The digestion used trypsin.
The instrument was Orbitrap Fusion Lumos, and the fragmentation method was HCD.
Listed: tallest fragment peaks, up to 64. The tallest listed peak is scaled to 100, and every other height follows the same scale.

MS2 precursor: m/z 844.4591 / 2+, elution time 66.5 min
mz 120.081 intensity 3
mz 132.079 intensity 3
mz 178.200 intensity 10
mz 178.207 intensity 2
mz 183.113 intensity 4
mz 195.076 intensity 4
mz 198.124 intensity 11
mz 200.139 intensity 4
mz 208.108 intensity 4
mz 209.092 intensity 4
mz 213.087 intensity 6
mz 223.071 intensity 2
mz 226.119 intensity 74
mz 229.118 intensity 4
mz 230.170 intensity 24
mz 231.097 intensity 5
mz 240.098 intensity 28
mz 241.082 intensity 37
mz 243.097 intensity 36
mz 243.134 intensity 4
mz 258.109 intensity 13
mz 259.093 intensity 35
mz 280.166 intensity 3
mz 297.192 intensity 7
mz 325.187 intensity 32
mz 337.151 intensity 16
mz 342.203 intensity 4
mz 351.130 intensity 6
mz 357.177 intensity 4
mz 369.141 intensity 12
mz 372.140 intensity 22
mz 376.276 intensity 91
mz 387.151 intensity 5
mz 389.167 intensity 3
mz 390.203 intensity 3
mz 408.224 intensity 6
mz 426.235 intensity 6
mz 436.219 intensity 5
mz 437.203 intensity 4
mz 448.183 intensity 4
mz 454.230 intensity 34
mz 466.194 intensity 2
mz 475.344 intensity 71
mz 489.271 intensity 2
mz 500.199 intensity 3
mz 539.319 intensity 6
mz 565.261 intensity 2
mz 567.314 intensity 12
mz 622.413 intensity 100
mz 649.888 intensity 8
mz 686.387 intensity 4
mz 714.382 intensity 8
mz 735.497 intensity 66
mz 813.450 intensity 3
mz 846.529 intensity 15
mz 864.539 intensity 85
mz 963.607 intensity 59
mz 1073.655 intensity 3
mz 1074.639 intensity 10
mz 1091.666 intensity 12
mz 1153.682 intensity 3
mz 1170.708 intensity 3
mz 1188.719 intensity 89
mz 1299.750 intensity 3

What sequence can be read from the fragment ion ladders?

The precursor m/z of 844.4591 at charge 2+ translates to a neutral mass of 1686.904 Da.

y-ion ladder, read starting at the C-terminus, from H2O plus a proton (19.018):
y1 376.276: +357.258 = K(+229.16)
y2 475.344: +99.068 = V
y3 622.413: +147.069 = F
y4 735.497: +113.084 = L/I
y5 864.539: +129.042 = E
y6 963.607: +99.068 = V
y7 1091.666: +128.059 = Q
y8 1188.719: +97.053 = P
How far from the last y ion to MH+? 499.19 = a gap of unknown composition

b ladder, read from the N-terminal end, beginning with a proton (1.007):
b2 243.097: +242.090 = a gap consistent with N + Q
b3 372.140: +129.043 = E
b4 500.199: +128.059 = Q

Result: [242.090]EQPQVELFVK(tmt), incomplete where a mass is shown. Any L could be I.

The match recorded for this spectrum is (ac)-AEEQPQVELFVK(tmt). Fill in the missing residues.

(ac)-AE accounts for the 242.090 gap (calc. 242.090).
Whole peptide: calculated 1686.903 Da, measured 1686.904.

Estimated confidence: 0.99
Assignments: y3 at 622.413 | y1 at 376.276 | y8 at 1188.719 | y5 at 864.539 | int. QP at 226.119 | y2 at 475.344 | y4 at 735.497 | y6 at 963.607 | int. EE-H2O at 241.082 | b2 at 243.097 | int. EE at 259.093 | int. PQVE at 454.230 | int. PQV at 325.187 | int. EQ-H2O at 240.098 | cleaved tag at 230.170 | b3 at 372.140 | y5-H2O at 846.529 | int. EQ at 258.109 | y7 at 1091.666 | int. EEQ-H2O at 369.141 | int. PQVEL at 567.314 | int. QP-CO at 198.124 | y7-NH3 at 1074.639 | int. PQVELF at 714.382 | y9-H2O^2 at 649.888 | int. EEQ at 387.151 | int. EE-CO at 231.097 | int. VEL at 342.203 | int. EL at 243.134 | int. QVE at 357.177 | int. VE at 229.118 | y8-H2O at 1170.708 | F immonium at 120.081 | y7-H2O at 1073.655 | y9-NH3 at 1299.750 | b4 at 500.199 | int. ELF at 390.203 | int. VELF at 489.271